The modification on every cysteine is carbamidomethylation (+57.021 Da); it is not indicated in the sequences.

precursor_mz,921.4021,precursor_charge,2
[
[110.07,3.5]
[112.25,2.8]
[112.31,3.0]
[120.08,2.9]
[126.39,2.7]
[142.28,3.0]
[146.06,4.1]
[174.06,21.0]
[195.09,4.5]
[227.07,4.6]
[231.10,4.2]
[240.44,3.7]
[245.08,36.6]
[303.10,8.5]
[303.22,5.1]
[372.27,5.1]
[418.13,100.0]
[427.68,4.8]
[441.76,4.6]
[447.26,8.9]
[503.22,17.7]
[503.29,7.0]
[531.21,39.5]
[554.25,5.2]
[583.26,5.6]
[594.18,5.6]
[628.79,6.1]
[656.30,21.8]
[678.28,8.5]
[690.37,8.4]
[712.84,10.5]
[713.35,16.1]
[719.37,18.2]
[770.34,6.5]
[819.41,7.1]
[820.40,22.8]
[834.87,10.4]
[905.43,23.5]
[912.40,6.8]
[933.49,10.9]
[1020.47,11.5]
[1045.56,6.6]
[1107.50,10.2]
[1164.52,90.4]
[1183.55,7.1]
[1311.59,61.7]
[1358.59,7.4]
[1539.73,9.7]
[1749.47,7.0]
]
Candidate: (ac)-MEDLFGSDADSEAERK
Assignment confidence: 99%
Mods: acetylation on the N-terminus
Molecular formula: C75H116N20O32S
Mass error: +6.0 ppm
Explained intensity: 76%
Bond coverage: 11 of 15
From protein: RNA polymerase-associated protein LEO1 (LEO1, Q8WVC0)
Taxon: Homo sapiens
Order not shown by the fragments: A9-D10, S11-E12, A13-E14, R15-K16
Fragment matches: {"303.22": "y_2", "503.29": "y_4", "719.37": "y_6", "905.43": "y_8", "1020.47": "y_9", "1107.50": "y_10", "554.25": "y_10^2", "1164.52": "y_11", "1311.59": "y_12", "656.30": "y_12^2", "712.84": "y_13^2", "770.34": "y_14^2", "834.87": "y_15^2", "174.06": "b_1", "303.10": "b_2", "418.13": "b_3", "531.21": "b_4", "678.28": "b_5", "146.06": "a_1", "503.22": "a_4", "912.40": "p-18^2", "227.07": "ED-18 internal", "245.08": "ED internal", "120.08": "F immonium"}

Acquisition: The sample was taken from Homo sapiens. Fragment ions were generated by HCD.